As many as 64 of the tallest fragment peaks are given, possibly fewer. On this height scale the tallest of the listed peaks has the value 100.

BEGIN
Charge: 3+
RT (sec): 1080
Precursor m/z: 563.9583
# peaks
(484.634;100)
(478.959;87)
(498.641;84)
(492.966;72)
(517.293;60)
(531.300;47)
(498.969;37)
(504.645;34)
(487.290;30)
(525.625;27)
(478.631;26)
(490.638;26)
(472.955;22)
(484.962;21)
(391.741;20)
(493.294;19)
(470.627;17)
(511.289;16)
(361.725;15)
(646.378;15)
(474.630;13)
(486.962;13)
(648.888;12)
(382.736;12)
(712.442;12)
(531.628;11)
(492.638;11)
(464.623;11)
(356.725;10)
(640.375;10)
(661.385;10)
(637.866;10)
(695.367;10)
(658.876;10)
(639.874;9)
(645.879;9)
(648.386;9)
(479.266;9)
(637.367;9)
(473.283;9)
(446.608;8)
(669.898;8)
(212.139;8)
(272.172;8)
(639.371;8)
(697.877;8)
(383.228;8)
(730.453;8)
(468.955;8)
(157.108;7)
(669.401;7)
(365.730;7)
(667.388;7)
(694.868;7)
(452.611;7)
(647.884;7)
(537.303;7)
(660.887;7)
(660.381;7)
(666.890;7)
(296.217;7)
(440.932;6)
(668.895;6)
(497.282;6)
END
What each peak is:
- 272.172: y2+ +PR
- 157.108: y1-H2O+
- 382.736: y6-H3PO4++
- 730.453: b4-H3PO4+
- 365.730: b4-H3PO4++
- 531.300: prec-H3PO4+++
Proposed peptide: [+304.2071]-RLSS[+79.9663]PRT[+79.9663]RPR
P(correct): 50%
Runners-up: another sequence or form (prob. 50%)
Observed mass: 1688.853 Da

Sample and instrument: The sample was sourced from Homo sapiens. Recorded for this sample: material: cortical organoids. Cleavage enzyme: trypsin. Data were collected with HCD fragmentation on Orbitrap Fusion Lumos.